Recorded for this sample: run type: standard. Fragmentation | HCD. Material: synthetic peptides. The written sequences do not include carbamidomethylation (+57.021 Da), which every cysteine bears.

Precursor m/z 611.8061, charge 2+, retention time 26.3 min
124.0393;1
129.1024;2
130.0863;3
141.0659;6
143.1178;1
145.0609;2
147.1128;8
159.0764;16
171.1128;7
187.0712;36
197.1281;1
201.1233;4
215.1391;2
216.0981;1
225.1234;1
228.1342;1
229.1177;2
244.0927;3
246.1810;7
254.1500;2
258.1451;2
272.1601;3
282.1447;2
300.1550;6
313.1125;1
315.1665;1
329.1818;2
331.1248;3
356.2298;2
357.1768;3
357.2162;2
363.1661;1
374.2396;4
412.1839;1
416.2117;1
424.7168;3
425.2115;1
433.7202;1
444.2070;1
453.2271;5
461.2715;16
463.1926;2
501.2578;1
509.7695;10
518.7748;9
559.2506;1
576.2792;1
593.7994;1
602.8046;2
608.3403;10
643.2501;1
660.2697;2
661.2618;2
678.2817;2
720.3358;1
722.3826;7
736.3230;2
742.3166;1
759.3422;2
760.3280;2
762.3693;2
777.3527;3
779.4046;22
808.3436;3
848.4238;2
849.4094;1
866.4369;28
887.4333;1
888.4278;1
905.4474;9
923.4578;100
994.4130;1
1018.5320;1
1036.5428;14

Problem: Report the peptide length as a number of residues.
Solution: 12 residues long.

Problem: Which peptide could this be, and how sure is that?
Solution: GEIGSGNFSQVK
Estimated probability: 99%

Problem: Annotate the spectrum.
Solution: 129.1024 is y1-H2O; 130.0863 is y1-NH3; 143.1178 is IG-CO internal; 145.0609 is GS internal; 147.1128 is y1; 159.0764 is a2; 171.1128 is IG internal; 187.0712 is b2; 216.0981 is SQ internal; 228.1342 is QV internal; 246.1810 is y2; 258.1451 is IGS internal; 272.1601 is a3; 282.1447 is b3-H2O; 300.1550 is b3; 315.1665 is SQV internal; 329.1818 is a4; 356.2298 is y3-H2O; 357.1768 is b4; 357.2162 is y3-NH3; 363.1661 is FSQ internal; 374.2396 is y3; 416.2117 is a5; 424.7168 is y8-H2O²⁺; 425.2115 is y8-NH3²⁺; 433.7202 is y8²⁺; 444.2070 is b5; 453.2271 is y9-H2O²⁺; 461.2715 is y4; 509.7695 is y10-H2O²⁺; 518.7748 is y10²⁺; 602.8046 is precursor-H2O²⁺; 608.3403 is y5; 722.3826 is y6; 779.4046 is y7; 848.4238 is y8-H2O; 849.4094 is y8-NH3; 866.4369 is y8; 905.4474 is y9-H2O; 923.4578 is y9; 1018.5320 is y10-H2O; 1036.5428 is y10

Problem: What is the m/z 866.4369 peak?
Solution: You are looking at y8 at m/z 866.4369, which corresponds to the last 8 residues (SGNFSQVK), charge 1+.

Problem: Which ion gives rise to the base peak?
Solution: What appears at m/z 923.4578 is y9, namely the last 9 residues (GSGNFSQVK), charge 1+.

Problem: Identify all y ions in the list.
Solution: y1, y2, y3, y4, y5, y6, y7, y8, y9 and y10.